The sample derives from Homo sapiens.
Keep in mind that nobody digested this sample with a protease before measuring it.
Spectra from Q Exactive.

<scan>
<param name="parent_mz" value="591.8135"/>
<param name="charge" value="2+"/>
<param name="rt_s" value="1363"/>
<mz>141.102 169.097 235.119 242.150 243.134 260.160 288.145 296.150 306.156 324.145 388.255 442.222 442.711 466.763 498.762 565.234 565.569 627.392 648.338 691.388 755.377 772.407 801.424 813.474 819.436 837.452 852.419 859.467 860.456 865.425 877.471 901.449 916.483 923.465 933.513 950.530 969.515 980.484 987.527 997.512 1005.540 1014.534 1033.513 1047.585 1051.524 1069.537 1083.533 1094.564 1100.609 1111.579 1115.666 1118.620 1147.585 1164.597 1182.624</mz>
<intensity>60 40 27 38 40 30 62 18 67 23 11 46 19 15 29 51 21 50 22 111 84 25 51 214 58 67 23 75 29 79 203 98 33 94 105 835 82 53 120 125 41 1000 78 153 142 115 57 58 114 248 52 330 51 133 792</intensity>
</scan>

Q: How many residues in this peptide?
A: Its length is 9 residues.

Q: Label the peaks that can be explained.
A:
| m/z | ion |
|---|---|
| 260.160 | y2+ +QL |
| 388.255 | y3+ +K |
| 691.388 | y5+ +RM(+15.99) |
| 877.471 | y6+ +W |
| 1014.534 | y7+ +H |
| 1111.579 | y8+ +P |
| 169.097 | b2+ +AP |
| 306.156 | b3+ +H |
| 648.338 | b5+ +WR |
| 923.465 | b7+ +M(+15.99)K |
| 1051.524 | b8+ +Q |
| 242.150 | y2-H2O+ |
| 243.134 | y2-NH3+ |
| 627.392 | y5-CH4SO+ |
| 813.474 | y6-CH4SO+ |
| 950.530 | y7-CH4SO+ |
| 1047.585 | y8-CH4SO+ |
| 1094.564 | y8-NH3+ |
| 288.145 | b3-H2O+ |
| 859.467 | b7-CH4SO+ |
| 987.527 | b8-CH4SO+ |
| 1033.513 | b8-H2O+ |
| 141.102 | a2+ |
| 1182.624 | precursor+ |

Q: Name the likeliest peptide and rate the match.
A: APHWRM(+15.99)KQL [0.99]

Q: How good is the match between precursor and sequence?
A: Since the calculated m/z is 591.8137, the error works out to -0.3 ppm.

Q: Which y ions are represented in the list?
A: y2, y3, y5, y6, y7 and y8.